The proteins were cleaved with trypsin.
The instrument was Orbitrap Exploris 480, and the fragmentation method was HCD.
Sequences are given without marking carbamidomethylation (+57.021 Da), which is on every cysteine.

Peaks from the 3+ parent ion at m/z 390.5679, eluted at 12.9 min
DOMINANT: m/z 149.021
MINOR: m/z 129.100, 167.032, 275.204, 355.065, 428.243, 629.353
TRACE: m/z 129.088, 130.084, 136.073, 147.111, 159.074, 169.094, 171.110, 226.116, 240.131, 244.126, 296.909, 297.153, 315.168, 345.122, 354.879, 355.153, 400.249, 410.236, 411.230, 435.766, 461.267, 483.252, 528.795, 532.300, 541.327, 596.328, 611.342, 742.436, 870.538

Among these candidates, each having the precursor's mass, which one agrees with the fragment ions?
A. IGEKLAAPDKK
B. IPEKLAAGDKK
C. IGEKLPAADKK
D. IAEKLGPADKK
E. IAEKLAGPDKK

C, peptide IGEKLPAADKK.

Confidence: 99%
Explained peaks: y_1 (147.111); y_2 (275.204); y_4 (461.267); y_5 (532.300); y_6 (629.353); y_7 (742.436); y_8 (870.538); y_8^2+ (435.766); y_10^2+ (528.795); b_2 (171.110); b_4 (428.243); b_5 (541.327); y_1-18 (129.100); y_1-17 (130.084); y_6-18 (611.342); b_4-18 (410.236); a_4 (400.249); int. PAA (240.131); int. PAAD (355.153); int. PAADK (483.252)